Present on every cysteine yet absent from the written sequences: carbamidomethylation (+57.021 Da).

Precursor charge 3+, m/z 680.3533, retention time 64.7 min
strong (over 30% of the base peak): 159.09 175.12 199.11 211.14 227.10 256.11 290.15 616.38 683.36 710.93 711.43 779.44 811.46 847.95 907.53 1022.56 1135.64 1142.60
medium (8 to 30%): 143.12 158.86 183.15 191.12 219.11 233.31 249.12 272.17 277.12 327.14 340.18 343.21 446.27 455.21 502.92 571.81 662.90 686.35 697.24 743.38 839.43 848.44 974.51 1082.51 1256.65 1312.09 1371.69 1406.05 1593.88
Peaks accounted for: 175.12: y1 +R; 272.17: y2 +P; 343.21: y3 +A; 683.36: y6 +GPW; 811.46: y7 +K; 974.51: y8 +Y; 1142.60: y10 +PA; 571.81: y10^2+; 1256.65: y11 +N; 1371.69: y12 +D; 686.35: y12^2+; 847.95: y15^2+ +PLI; 839.43: y15-NH3^2+; 256.11: b2-H2O; 327.14: b3-H2O; 159.09: imm(W)
Proposed sequence: WSAPLIDNPAYKGPWAPR (secure, 99%)
Modifications: none
Molecular formula: C97H139N25O24
Precursor mass error: -2.2 ppm
Intensity explained: 32%
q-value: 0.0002
Species: Aspergillus brasiliensis
Residues whose order the peaks leave open: W1-A3, P4-I6, P9-A10, G13-W15

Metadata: Organism of origin: Aspergillus brasiliensis CBS 101740. Sample conditions: strain: CBS 101740; material: conidia; treatment: untreated control; dose: 0 J/cm2. Digestion enzyme: trypsin. The experiment used Q Exactive HF as its mass spectrometer.